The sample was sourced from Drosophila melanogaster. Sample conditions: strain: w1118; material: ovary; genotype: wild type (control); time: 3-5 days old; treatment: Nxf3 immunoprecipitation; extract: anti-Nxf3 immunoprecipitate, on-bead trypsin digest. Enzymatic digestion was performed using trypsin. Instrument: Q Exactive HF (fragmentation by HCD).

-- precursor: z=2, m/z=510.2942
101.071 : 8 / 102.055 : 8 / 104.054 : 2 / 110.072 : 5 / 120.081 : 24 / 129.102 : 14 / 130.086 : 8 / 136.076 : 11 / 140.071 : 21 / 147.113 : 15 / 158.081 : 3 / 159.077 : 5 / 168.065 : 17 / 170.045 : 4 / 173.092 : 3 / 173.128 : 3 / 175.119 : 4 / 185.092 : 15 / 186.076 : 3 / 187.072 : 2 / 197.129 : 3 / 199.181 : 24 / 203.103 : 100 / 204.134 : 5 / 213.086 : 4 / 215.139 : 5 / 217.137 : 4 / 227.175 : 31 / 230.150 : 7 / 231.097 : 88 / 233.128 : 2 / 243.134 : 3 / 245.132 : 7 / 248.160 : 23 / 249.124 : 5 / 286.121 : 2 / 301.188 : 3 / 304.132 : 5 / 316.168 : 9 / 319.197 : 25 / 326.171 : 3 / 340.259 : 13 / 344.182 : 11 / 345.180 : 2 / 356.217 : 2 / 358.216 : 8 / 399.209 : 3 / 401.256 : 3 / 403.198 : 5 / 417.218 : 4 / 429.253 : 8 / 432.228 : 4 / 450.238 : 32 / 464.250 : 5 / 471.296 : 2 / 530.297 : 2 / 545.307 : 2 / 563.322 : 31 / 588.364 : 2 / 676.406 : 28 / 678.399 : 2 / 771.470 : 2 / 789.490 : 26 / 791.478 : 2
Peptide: TEIIIMATK
Match confidence: almost certain, 99%
Other possibilities: none close
Elemental formula: C45H82N10O14S | Theoretical neutral mass: 1018.5733 Da | Backbone bonds with an ion: 7 of 8 | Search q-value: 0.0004 | Observed mass: 1018.574 Da
Fragment ions:
102.055 immonium E
104.054 immonium M
129.102 y1-H2O
130.086 y1-NH3
147.113 y1
173.092 internal AT
199.181 internal II-CO
203.103 a2
213.086 b2-H2O
215.139 internal EI-CO
217.137 internal IM-CO
227.175 internal II
230.150 y2-H2O
231.097 b2
243.134 internal EI
245.132 internal IM
248.160 y2
286.121 internal MAT-H2O
301.188 y3-H2O
304.132 internal MAT
316.168 internal IMA
319.197 y3
326.171 b3-H2O
340.259 internal III
344.182 b3
356.217 internal EII
358.216 internal IIM
417.218 internal IMAT
429.253 internal IIMA
432.228 y4-H2O
450.238 y4
545.307 y5-H2O
563.322 y5
676.406 y6
789.490 y7